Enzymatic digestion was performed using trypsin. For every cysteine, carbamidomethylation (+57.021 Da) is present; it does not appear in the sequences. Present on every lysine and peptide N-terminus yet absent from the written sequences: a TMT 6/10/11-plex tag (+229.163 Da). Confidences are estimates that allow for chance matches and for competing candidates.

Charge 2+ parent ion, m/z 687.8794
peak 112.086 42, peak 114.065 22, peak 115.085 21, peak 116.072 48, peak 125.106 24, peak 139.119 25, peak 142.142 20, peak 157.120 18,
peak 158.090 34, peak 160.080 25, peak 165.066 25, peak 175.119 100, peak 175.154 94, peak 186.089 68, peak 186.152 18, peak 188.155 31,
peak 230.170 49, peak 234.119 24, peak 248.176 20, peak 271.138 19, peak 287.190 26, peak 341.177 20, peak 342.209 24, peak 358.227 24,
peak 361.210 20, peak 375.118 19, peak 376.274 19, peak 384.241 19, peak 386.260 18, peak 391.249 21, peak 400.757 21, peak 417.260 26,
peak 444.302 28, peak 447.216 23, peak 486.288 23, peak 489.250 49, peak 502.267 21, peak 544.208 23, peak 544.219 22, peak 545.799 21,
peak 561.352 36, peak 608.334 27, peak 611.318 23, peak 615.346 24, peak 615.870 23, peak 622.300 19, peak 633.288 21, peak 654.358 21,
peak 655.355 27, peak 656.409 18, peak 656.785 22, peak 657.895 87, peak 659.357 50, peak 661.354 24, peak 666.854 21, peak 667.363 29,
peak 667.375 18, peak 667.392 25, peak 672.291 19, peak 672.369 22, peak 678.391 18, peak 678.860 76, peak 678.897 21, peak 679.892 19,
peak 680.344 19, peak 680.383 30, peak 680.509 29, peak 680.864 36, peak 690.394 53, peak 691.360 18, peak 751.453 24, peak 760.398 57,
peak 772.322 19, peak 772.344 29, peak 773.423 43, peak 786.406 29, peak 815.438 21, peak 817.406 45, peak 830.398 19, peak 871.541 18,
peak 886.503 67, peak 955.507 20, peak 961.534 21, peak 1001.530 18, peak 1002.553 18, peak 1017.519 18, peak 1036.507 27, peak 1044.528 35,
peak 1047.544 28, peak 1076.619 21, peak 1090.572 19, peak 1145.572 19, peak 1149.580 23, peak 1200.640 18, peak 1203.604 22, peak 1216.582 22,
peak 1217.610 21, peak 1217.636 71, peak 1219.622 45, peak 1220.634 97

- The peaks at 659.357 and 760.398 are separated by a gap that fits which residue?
  A gap of 101.041 fits threonine (T), residue mass 101.048.

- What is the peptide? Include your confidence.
  GSDLGTLQGAAR
Assignment confidence: firm

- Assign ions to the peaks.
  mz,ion
112.09,imm. R-NH3
158.09,y1-NH3
175.12,y1
230.17,intact tag
287.19,b1
489.25,b3
502.27,y5
615.35,y6
659.36,b5
760.40,b6
773.42,y8
886.50,y9
1001.53,b8
1200.64,b11